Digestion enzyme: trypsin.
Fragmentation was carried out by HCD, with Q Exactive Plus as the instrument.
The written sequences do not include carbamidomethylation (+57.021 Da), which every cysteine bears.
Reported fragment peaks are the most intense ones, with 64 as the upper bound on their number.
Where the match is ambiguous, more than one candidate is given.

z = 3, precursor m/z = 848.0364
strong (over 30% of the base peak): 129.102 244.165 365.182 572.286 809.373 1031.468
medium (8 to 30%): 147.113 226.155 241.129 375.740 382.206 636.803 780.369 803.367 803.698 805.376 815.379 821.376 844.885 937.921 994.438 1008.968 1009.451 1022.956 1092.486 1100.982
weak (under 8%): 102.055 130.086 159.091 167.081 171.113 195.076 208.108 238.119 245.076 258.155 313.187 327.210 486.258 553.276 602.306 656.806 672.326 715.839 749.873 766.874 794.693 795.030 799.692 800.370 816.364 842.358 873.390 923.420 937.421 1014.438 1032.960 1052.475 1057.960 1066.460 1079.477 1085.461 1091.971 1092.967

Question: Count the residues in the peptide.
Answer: The peptide is 23 residues long.

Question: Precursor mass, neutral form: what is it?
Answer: 2541.087 Da, found by subtracting 1.00728 from the m/z and multiplying the difference by 3.

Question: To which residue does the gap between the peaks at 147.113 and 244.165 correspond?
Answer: Delta = 97.052; match: proline (P) (residue mass 97.053).

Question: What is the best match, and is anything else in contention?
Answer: TRWLNSGRGDEASEEGQNGSS(ph)PK - 0.95

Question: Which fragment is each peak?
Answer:
y1 +K	147.11
y2 +P	244.17
b2 +TR	258.16
b8 2+	486.26
b10 2+ +GD	572.29
b11 2+ +E	636.80
b12 2+ +A	672.33
b13 2+ +S	715.84
b14 2+ +E	780.37
b15 2+ +E	844.89
b16 2+ +G	873.39
b17 2+ +Q	937.42
b18 2+ +N	994.44
b19 2+ +G	1022.96
b20 2+ +S	1066.46
y1-H2O	129.10
y1-NH3	130.09
y2-H2O	226.16
y3-H3PO4	313.19
y10-H3PO4	1014.44
b2-NH3	241.13
b20-NH3 2+	1057.96
b21-H3PO4 2+	1100.98
prec-H3PO4 3+	815.38
prec-NH3 3+	842.36
immonium E	102.06
immonium W	159.09
b17 2+ M+1	937.92

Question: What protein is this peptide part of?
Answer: Alpha-adducin (ADD1, P35611), residues 445 to 467.

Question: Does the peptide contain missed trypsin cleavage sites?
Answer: Count: 2. Location: after R2 and R8.

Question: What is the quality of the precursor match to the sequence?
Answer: The calculated value is m/z 848.0367, and the resulting error is -0.3 ppm.